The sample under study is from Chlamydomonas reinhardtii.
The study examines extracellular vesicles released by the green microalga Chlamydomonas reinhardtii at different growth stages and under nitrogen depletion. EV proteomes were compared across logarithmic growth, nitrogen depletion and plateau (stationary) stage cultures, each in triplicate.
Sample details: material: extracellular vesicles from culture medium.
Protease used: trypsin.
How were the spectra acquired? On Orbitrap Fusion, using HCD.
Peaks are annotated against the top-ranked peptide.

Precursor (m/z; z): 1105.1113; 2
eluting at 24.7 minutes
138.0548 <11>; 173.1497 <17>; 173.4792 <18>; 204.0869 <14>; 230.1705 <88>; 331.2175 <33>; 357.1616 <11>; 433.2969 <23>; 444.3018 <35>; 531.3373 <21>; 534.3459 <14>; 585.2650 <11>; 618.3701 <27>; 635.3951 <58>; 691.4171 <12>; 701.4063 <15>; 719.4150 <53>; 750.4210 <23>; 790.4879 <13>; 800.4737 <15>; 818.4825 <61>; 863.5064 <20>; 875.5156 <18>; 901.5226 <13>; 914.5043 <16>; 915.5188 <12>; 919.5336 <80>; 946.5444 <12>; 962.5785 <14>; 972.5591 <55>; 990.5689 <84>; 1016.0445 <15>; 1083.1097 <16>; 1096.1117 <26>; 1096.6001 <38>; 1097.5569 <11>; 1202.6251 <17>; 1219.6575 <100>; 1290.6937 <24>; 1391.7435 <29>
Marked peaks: none
Top candidate: none found
Observed mass: 2208.208 Da